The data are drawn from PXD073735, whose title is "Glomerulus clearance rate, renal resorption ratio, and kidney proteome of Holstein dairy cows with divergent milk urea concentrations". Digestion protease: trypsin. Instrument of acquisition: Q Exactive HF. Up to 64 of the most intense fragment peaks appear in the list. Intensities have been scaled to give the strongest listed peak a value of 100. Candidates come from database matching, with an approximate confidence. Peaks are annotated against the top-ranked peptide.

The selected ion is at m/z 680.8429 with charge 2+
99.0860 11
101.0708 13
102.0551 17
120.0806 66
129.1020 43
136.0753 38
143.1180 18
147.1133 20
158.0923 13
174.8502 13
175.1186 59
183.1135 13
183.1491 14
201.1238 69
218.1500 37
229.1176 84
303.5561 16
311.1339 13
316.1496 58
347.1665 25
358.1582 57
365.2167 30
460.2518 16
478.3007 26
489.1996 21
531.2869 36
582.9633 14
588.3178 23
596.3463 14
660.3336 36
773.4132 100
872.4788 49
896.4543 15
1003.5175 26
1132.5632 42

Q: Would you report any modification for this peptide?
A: The answer is no.

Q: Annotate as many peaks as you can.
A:
y1+ +R 175.1186
y3+ +GD 347.1665
y4+ +I 460.2518
y5+ +A 531.2869
y6+ +E 660.3336
y7+ +L 773.4132
y8+ +V 872.4788
y9+ +M 1003.5175
y10+ +E 1132.5632
b2+ +VE 229.1176
b3+ +E 358.1582
b4+ +M 489.1996
y1-NH3+ 158.0923
a2+ 201.1238
imm E 102.0551

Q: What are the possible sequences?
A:
* VEEMVLEAIGDR (prob. 99%)

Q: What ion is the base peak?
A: The ion at m/z 773.4132 is y7+, corresponding to the last 7 residues (LEAIGDR), charge 1+.

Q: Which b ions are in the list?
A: b2, b3 and b4.